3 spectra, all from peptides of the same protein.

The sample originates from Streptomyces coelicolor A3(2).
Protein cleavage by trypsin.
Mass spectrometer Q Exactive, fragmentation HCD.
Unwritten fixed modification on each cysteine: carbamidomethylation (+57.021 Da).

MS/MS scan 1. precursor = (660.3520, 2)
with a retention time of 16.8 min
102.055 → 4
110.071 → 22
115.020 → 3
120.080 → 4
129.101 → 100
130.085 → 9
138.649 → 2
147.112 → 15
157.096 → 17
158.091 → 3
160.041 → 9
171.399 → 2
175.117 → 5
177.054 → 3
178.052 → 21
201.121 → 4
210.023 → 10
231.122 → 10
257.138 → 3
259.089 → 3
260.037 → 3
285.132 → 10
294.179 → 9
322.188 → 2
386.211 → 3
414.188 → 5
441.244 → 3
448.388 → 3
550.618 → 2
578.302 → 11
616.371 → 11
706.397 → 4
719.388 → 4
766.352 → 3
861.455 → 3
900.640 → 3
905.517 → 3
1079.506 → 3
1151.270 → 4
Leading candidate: GVEEAKKHFFK (90%)
What each peak is: 147.11 -> y1, 294.18 -> y2, 441.24 -> y3, 578.30 -> y4, 706.40 -> y5, 905.52 -> y7, 157.10 -> b2, 130.09 -> y1-NH3, 861.46 -> b8-H2O, 129.10 -> a2, 257.14 -> internal HF-CO, 259.09 -> internal EE, 285.13 -> internal HF, 102.06 -> imm. E, 110.07 -> imm. H, 120.08 -> imm. F

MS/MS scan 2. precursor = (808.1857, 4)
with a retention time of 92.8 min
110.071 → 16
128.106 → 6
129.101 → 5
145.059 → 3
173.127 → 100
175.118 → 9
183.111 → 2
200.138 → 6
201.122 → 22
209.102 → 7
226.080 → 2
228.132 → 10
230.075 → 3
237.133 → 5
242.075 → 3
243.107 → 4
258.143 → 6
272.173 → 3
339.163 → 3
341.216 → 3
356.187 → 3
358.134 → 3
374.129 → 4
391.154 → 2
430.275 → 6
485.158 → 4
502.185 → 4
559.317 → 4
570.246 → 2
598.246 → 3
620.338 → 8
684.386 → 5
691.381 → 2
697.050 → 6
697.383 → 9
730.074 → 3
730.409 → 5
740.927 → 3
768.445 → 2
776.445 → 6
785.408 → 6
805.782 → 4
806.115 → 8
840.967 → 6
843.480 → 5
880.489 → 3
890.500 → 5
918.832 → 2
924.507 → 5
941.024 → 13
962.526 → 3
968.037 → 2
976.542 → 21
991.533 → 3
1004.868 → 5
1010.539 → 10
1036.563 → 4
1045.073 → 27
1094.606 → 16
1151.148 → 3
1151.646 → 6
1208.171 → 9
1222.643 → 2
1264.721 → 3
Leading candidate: SLGSDNQINIVHATVEALKGLQRPEEIAAR (99%)
What each peak is: 175.12 -> y1, 430.28 -> y4, 559.32 -> y5, 785.41 -> y7, 620.34 -> y11++, 684.39 -> y12++, 740.93 -> y13++, 776.45 -> y14++, 840.97 -> y15++, 890.50 -> y16++, 941.02 -> y17++, 976.54 -> y18++, 1045.07 -> y19++, 697.05 -> y19+++, 1094.61 -> y20++, 730.07 -> y20+++, 1151.15 -> y21++, 1208.17 -> y22++, 805.78 -> y22+++, 1264.72 -> y23++, 843.48 -> y23+++, 962.53 -> y26+++, 991.53 -> y27+++, 1010.54 -> y28+++, 201.12 -> b2, 258.14 -> b3, 1222.64 -> y11-NH3, 968.04 -> y18-NH3++, 1036.56 -> y19-NH3++, 183.11 -> b2-H2O, 173.13 -> a2, 145.06 -> internal GS, 200.14 -> internal IN-CO, 209.10 -> internal HA, 228.13 -> internal IN, 230.08 -> internal DN, 237.13 -> internal VH, 243.11 -> internal NQ, 341.22 -> internal INI, 358.13 -> internal DNQ, 374.13 -> internal GSDN, 110.07 -> imm. H, 697.38 -> y19+++ M+1, 730.41 -> y20+++ M+1, 806.12 -> y22+++ M+1, 1151.65 -> y21++ M+1

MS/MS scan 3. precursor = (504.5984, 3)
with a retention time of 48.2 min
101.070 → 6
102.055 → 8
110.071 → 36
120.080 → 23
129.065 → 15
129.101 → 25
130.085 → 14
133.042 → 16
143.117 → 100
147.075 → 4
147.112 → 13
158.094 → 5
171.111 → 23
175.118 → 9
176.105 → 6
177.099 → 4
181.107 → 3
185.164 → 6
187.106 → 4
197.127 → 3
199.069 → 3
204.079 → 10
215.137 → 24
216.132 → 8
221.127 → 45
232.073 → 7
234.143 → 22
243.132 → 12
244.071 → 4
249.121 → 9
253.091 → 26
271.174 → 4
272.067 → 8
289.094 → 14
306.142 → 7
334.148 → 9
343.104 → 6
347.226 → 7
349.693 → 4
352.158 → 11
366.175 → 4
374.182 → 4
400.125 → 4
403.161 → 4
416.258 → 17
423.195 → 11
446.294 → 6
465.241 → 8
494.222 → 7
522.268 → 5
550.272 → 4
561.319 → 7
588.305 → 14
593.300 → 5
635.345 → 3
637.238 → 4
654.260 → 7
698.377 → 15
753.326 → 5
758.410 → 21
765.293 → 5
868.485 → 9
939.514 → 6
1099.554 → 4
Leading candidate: AVLECAGIHDVLSK (99%)
What each peak is: 147.11 -> y1, 234.14 -> y2, 347.23 -> y3, 446.29 -> y4, 561.32 -> y5, 698.38 -> y6, 349.69 -> y6++, 868.49 -> y8, 939.51 -> y9, 1099.55 -> y10, 550.27 -> y10++, 171.11 -> b2, 129.10 -> y1-H2O, 130.09 -> y1-NH3, 216.13 -> y2-H2O, 215.14 -> y4-NH3++, 143.12 -> a2, 101.07 -> internal AG-CO, 129.07 -> internal AG, 204.08 -> internal CA-CO, 232.07 -> internal CA, 243.13 -> internal LE, 253.09 -> internal HD, 289.09 -> internal CAG, 352.16 -> internal HDV, 366.18 -> internal IHD, 403.16 -> internal LEC, 423.20 -> internal GIHD, 465.24 -> internal IHDV, 102.06 -> imm. E, 110.07 -> imm. H, 133.04 -> imm. C(cam)
Likely co-fragmented peptide: TFGIGDGALR (2+, m/z 503.77): 175.12 -> y1, 249.12 -> b2, 306.14 -> b3, 416.26 -> y4, 588.31 -> y6, 758.41 -> y8

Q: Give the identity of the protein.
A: Small ribosomal subunit protein uS5 (rpsE, P46790).

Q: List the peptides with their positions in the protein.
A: GVEEAKKHFFK (86-96), AVLECAGIHDVLSK (136-149), SLGSDNQINIVHATVEALKGLQRPEEIAAR (150-179).

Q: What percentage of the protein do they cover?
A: 55 of 201 residues covered (27%).